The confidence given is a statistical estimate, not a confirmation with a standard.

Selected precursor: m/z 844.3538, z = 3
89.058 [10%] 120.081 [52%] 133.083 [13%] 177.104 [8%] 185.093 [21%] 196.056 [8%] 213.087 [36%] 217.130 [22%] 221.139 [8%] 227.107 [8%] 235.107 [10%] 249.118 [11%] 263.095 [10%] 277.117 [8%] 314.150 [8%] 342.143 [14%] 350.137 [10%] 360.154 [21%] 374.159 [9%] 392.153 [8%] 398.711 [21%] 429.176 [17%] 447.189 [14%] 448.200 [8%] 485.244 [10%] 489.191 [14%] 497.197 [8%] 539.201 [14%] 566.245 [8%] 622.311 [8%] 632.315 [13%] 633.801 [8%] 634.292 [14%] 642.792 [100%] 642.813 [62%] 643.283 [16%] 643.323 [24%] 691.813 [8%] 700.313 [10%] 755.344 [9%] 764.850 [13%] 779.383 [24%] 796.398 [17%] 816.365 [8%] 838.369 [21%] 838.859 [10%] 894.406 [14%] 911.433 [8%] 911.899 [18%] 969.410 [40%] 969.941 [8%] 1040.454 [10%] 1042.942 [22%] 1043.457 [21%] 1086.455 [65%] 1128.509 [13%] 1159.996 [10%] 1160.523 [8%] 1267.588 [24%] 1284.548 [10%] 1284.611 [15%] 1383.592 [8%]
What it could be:
#1 DPFSFDFFEDPFEDFFGNRR - confident, 99%
Intensity explained: 61% | Bonds covered: 11 of 19 | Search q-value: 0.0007 | Taxon: Homo sapiens | Residues the ladder does not order: D1-P2, P11-E13, F15-R20
Peaks accounted for:
* 120.081 = Imm-F
* 185.093 = a2
* 213.087 = b2
* 235.107 = FS internal
* 277.117 = FE internal
* 342.143 = b3-H2O
* 360.154 = b3
* 398.711 = y6++
* 429.176 = b4-H2O
* 447.189 = b4
* 485.244 = y4-NH3
* 489.191 = FEDP internal
* 497.197 = FSFD internal
* 632.315 = y5-NH3
* 633.801 = y10-H2O++
* 634.292 = y10-NH3++
* 642.813 = y10++
* 691.813 = y11-NH3++
* 700.313 = y11++
* 764.850 = y12++
* 779.383 = y6-NH3
* 796.398 = y6
* 838.369 = y13++
* 894.406 = y7-NH3
* 911.433 = y7
* 911.899 = y14++
* 969.410 = y15++
* 1042.942 = y16++
* 1086.455 = y17++
* 1159.996 = y18++
* 1267.588 = y10-NH3
* 1284.611 = y10

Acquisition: Taxonomy: Homo sapiens. The sample: strain: 201B7 induced pluripotent stem cell line (passage 32); material: cell lysate tryptic digest. Protein digestion was performed with trypsin. Mass spectrometer used: TripleTOF 5600.